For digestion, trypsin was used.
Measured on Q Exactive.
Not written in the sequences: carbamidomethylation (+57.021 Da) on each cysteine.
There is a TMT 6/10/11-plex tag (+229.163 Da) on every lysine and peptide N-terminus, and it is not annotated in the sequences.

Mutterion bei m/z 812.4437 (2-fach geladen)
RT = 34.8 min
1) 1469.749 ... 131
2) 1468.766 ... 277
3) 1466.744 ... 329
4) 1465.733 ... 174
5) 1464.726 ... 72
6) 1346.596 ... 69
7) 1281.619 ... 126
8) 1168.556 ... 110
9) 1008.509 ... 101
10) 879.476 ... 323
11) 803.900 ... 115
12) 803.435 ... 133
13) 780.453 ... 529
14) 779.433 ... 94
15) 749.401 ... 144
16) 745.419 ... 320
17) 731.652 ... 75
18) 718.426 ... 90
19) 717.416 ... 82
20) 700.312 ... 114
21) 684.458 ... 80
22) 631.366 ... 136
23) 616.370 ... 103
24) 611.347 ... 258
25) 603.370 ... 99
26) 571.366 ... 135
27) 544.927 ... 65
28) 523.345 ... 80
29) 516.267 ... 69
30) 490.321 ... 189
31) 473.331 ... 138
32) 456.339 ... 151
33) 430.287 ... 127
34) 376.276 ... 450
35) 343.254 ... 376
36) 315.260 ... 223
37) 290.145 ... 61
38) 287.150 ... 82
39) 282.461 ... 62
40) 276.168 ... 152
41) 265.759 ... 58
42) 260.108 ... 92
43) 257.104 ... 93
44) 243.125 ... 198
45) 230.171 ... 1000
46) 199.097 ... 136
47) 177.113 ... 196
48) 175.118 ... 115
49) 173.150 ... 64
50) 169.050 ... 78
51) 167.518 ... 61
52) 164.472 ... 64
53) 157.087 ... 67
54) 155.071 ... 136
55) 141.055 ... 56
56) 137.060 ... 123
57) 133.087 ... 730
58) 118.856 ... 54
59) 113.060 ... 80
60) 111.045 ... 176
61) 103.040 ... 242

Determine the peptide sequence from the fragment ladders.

Given a precursor m/z of 812.4437 and a charge of 2+, the neutral mass equals 1622.873 Da.

From a start of water plus a proton (19.018), the y ions read from the C-terminal end:
y1 376.276: +357.258 = K(+229.16)
y2 490.321: +114.045 = N
y? 879.476: +389.155 = an unread stretch
y? 1008.509: +129.033 = E
y? 1168.556: +160.047 = C(+57.02)
The last y ion falls 455.32 short of MH+, which corresponds to a mass that would fit L/I + L/I, after taking off the terminal +229.16

The b series goes from the N-terminus, and its starting value is a proton (1.007):
b1 343.254: +342.247 = L/I with the terminal +229.16
b2 456.339: +113.085 = L/I
b3 616.370: +160.031 = C(+57.02)
b4 745.419: +129.049 = E

That gives LLCE[gap 389.155]NK; these steps do not settle the rest. Mass does not tell L from I, so L stands for either.

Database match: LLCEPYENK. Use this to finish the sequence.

- PYE: calculated 389.159, observed 389.155
Calculated mass 1622.874 Da; observed 1622.873 Da.

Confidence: 0.99
Marked peaks: tag ion at 230.17; y1 at 376.28; b1 at 343.25; y5 at 879.48; b4 at 745.42; a1 at 315.26; y2 at 490.32; b2 at 456.34; parent-H2O++ at 803.44; y8 at 1281.62; y7 at 1168.56; b3 at 616.37; y6 at 1008.51; a4 at 717.42